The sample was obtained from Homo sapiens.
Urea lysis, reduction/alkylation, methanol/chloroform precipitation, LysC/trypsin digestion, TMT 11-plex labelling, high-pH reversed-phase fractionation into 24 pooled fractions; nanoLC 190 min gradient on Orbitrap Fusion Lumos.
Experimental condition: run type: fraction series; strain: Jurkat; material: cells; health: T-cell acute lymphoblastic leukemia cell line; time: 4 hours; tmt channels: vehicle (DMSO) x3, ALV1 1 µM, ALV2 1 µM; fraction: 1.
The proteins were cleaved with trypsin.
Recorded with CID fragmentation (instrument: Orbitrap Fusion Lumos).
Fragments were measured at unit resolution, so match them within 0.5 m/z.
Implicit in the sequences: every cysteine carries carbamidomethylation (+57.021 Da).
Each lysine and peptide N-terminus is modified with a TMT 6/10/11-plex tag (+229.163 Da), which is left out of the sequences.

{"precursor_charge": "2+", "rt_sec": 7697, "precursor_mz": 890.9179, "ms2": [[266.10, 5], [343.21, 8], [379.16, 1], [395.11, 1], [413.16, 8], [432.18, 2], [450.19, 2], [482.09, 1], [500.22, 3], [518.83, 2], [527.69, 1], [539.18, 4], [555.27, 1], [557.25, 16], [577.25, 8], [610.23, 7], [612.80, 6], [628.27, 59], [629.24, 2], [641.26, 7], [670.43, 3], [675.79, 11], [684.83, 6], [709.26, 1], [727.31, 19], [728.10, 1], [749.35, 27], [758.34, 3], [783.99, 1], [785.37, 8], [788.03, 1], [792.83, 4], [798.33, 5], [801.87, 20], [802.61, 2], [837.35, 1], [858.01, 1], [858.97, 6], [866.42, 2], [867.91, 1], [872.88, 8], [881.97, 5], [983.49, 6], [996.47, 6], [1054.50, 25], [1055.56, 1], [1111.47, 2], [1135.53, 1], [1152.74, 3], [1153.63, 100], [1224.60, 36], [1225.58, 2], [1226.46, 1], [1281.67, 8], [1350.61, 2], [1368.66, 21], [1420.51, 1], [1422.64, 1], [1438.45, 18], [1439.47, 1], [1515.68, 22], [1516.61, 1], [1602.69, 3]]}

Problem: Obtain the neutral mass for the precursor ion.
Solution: The value is 1779.821 Da, the product of (m/z − 1.00728) and 2.

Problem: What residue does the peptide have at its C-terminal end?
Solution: Cysteine, i.e. C.

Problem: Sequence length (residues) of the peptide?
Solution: Length: 15 residues.

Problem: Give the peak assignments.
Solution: 266.10 -> y2 +SC, 413.16 -> y3 +F, 500.22 -> y4 +S, 557.25 -> y5 +G, 628.27 -> y6 +A, 727.31 -> y7 +V, 798.33 -> y8 +A, 996.47 -> y10 +PT, 1111.47 -> y11 +D, 1438.45 -> y14 +PDD, 343.21 -> b1 +L, 670.43 -> b4 +PDD, 785.37 -> b5 +D, 983.49 -> b7 +PT, 1054.50 -> b8 +A, 1153.63 -> b9 +V, 1224.60 -> b10 +A, 1281.67 -> b11 +G, 1368.66 -> b12 +S, 1515.68 -> b13 +F, 1602.69 -> b14 +S, 539.18 -> y5-H2O, 610.23 -> y6-H2O, 709.26 -> y7-H2O, 1350.61 -> b12-H2O, 881.97 -> precursor-H2O++, 629.24 -> y6 iso1, 1055.56 -> b8 iso1, 1225.58 -> b10 iso1, 1439.47 -> y14 iso1, 1516.61 -> b13 iso1

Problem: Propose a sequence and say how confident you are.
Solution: LPDDDPTAVAGSFSC
P(correct): 99%

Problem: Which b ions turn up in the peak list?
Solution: b1, b4, b5, b7, b8, b9, b10, b11, b12, b13 and b14.